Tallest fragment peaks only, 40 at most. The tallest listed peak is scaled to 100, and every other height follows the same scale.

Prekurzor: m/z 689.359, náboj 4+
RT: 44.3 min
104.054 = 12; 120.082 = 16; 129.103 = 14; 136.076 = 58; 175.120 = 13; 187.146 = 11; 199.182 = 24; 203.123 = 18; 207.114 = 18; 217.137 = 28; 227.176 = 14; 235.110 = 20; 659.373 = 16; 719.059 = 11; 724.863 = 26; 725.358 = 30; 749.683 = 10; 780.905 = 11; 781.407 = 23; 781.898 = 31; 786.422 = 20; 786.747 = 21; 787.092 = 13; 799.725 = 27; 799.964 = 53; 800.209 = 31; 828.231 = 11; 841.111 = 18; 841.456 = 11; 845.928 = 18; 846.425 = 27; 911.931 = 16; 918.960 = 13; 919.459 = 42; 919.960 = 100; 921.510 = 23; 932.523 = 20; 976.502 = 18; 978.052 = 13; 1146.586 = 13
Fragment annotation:
- 175.120: y1
- 659.373: y6
- 921.510: y16^2
- 978.052: y17^2
- 719.059: y19^3
- 786.422: y21^3
- 235.110: b2
- 207.114: a2
- 136.076: Y immonium
Candidates:
1) YAYSDAELEEILKEIGRDGVSIQR, probability 0.90
PTMs: none | Monoisotopic mass: 2753.3872 Da

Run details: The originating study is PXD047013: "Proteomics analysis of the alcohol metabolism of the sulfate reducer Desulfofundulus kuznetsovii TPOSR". The sample derives from Desulfofundulus sp. TPOSR. Proteolysis: trypsin. Setup: Orbitrap Exploris 480, HCD.